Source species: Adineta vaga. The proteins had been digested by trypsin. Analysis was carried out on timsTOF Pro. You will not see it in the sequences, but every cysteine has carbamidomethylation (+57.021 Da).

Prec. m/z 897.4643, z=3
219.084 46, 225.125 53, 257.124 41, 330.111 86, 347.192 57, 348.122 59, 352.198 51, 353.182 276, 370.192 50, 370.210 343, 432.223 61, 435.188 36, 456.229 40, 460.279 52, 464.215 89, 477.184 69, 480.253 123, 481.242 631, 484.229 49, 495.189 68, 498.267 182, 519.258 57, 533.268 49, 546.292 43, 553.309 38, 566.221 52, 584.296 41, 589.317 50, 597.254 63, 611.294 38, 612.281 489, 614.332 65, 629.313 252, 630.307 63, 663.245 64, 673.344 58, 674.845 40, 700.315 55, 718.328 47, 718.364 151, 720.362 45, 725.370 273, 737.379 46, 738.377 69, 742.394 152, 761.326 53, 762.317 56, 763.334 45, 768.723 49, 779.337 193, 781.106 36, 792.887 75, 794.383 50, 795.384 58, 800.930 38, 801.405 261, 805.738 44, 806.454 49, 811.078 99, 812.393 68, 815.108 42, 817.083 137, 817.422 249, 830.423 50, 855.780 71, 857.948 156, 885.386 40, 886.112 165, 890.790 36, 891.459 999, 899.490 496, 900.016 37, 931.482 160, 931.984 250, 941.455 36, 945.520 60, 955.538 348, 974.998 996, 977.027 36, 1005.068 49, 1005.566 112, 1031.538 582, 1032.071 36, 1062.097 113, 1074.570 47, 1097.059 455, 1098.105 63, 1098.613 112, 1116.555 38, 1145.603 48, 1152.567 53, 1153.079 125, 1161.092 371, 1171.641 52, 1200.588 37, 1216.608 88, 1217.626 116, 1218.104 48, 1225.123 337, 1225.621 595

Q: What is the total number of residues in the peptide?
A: It has 23 residues.

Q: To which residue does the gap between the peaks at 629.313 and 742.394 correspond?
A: The difference is 113.081, which corresponds to leucine or isoleucine (L/I), residue mass 113.084.

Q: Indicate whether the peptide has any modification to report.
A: No, none to report.

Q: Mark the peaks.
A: 347.192 y3, 460.279 y4, 589.317 y5, 718.364 y6, 817.422 y7, 945.520 y8, 1074.570 y9, 1145.603 y10, 673.344 y12^2+, 737.379 y13^2+, 801.405 y14^2+, 857.948 y15^2+, 931.482 y16^2+, 974.998 y17^2+, 1031.538 y18^2+, 1097.059 y19^2+, 1161.092 y20^2+, 1225.123 y21^2+, 817.083 y21^3+, 370.210 b3, 498.267 b4, 629.313 b5, 742.394 b6, 1217.626 b10, 792.887 y14-NH3^2+, 1152.567 y20-NH3^2+, 1216.608 y21-NH3^2+, 225.125 b2-NH3, 352.198 b3-H2O, 353.182 b3-NH3, 480.253 b4-H2O, 481.242 b4-NH3, 611.294 b5-H2O, 612.281 b5-NH3, 725.370 b6-NH3, 812.393 b7-NH3, 891.459 precursor-H2O^3+, 257.124 internal-QQ, 931.984 y16^2+ isotope, 1225.621 y21^2+ isotope

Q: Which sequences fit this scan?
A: QIQQMISFIQQEAAEKVEEIEAK (high, 99%)